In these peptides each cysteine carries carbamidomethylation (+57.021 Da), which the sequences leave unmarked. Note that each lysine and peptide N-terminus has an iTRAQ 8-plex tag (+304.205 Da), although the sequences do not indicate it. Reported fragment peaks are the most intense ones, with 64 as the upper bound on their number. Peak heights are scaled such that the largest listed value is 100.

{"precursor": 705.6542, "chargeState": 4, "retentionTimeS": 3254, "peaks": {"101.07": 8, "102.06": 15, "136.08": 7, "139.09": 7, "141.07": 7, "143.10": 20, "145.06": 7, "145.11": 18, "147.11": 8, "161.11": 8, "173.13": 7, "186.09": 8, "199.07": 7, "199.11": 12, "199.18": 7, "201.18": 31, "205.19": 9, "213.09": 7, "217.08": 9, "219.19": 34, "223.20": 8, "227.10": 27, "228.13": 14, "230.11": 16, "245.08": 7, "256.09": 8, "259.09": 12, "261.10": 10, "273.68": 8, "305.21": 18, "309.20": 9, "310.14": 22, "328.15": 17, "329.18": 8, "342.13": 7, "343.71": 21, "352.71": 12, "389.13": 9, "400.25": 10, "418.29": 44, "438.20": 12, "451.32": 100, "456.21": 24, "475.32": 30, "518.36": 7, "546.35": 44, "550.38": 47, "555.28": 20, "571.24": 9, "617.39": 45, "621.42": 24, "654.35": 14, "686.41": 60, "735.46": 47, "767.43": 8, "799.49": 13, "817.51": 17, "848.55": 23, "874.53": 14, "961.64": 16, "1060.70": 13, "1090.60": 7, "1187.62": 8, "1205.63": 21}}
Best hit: LGAASLGSDDPETQVVLINAIK (probable)
Error: -0.9 ppm
Matched intensity: 47%
Backbone bonds with an ion: 7 of 21
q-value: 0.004
Order not fixed by the main ion series: S5-L6, S8-I21
Peak assignments:
101.07  immonium Q
102.06  immonium E
230.11  int(AAS)
305.21  intact tag
310.14  int(PET-H2O)
328.15  int(PET)
329.18  int(TQV)
342.13  int(DPE)
418.29  b1
451.32  y1
456.21  int(PETQ)
475.32  b2
518.36  a3
546.35  b3
555.28  int(PETQV)
617.39  b4
654.35  int(PETQVV)
686.41  b5-H2O
799.49  b6-H2O
817.51  b6
874.53  b7

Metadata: Protein cleavage by trypsin. MS/MS acquired on Q Exactive.